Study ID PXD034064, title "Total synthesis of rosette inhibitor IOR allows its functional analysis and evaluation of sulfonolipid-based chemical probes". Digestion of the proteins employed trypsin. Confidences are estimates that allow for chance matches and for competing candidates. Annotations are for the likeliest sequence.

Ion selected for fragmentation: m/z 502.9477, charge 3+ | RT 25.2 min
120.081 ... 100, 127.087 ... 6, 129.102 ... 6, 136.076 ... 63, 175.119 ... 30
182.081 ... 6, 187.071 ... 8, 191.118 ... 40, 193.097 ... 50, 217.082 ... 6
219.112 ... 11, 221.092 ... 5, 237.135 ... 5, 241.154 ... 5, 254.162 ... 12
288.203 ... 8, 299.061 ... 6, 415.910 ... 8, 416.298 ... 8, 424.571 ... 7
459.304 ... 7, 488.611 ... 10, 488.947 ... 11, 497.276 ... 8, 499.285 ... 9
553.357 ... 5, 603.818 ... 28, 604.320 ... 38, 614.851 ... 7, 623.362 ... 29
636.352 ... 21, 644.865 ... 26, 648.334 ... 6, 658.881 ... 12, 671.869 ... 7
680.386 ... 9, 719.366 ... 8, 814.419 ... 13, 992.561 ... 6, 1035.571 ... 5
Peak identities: 175.119 y1, 288.203 y2, 459.304 y3, 1035.571 y9, 644.865 y11(2+), 680.386 y12(2+), 219.112 b2, 814.419 b8, 636.352 y11-NH3(2+), 671.869 y12-NH3(2+), 191.118 a2, 497.276 precursor-NH3(3+), 254.162 int(PR), 120.081 Imm-F
Proposed peptide: FAPRPSTGPHK[Carbamyl]LR
ID confidence: toss-up